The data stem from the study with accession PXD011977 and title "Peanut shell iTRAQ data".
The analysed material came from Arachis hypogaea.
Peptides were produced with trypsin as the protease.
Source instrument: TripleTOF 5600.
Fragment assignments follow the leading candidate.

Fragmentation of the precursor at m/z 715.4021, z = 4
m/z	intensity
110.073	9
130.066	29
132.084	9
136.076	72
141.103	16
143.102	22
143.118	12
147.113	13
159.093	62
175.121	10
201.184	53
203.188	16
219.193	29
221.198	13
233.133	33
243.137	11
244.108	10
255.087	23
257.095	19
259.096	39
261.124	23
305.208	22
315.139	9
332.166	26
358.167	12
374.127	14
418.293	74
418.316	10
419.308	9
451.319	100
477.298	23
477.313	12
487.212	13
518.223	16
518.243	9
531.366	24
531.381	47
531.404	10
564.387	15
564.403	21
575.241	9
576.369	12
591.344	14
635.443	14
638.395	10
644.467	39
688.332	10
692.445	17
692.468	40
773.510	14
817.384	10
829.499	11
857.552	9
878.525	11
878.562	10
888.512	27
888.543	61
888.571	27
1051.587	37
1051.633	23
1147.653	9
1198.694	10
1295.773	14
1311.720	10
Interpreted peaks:
Imm-Y	136.08
Imm-W	159.09
int(WG)	244.11
int(YP)	261.12
b1	418.29
y1	451.32
int(PYAAD)	518.22
b2	531.38
y2	564.40
y3	635.44
b3	644.47
y4	692.47
b4	773.51
y5	878.53
b5	888.54
b6	1051.59
b8	1311.72
Hits:
1) [iTRAQ8plex]-LLIEDYPYAADGLEIWGAIK[iTRAQ8plex] [0.99]
PTMs: an iTRAQ 8-plex tag on the N-terminus and an iTRAQ 8-plex tag on K20; Intensity explained: 45%; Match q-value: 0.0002; Observed mass: 2857.579 Da; Order not shown by the fragments: P7-Y8, A9-I15